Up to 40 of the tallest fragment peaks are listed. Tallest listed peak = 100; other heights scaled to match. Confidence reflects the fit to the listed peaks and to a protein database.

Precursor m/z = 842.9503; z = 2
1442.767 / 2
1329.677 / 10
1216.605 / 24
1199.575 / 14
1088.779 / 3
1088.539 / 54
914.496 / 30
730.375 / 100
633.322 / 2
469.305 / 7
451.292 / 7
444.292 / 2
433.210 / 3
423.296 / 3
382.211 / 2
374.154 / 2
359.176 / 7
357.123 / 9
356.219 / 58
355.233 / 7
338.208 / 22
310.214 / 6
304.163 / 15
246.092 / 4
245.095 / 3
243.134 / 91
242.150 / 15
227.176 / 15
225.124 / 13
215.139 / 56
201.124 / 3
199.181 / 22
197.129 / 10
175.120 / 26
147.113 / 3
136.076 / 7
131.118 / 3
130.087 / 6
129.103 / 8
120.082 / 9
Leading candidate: EILIQC[+71.0371]ALPSLEER [75%]; other [25%]
Identified fragments: [(730.375, "y6"), (243.134, "b2"), (356.219, "b3"), (215.139, "a2"), (1088.539, "y9"), (914.496, "y8"), (175.120, "y1"), (1216.605, "y10"), (338.208, "b3-H2O"), (199.181, "int(IL-CO)"), (227.176, "int(IL)"), (304.163, "y2"), (242.150, "int(IQ)"), (1199.575, "y10-NH3"), (225.124, "b2-H2O"), (1329.677, "y11"), (451.292, "b4-H2O"), (359.176, "int(C[+71.0371]AL)"), (355.233, "int(LIQ)"), (469.305, "b4"), (246.092, "int(C[+71.0371]A)"), (433.210, "y3"), (201.124, "int(SL)"), (1442.767, "y12"), (633.322, "y5")]

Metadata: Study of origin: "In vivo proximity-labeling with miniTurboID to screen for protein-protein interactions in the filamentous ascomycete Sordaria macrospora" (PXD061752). Sample from Sordaria macrospora. Sample details: material: mycelium, biotin affinity-enriched proteins; medium: Biomalt maize medium. Proteins were proteolysed with trypsin. The instrument was Q Exactive HF. Fragment m/z values are singly charged equivalents where a charge could be assigned, and as recorded otherwise.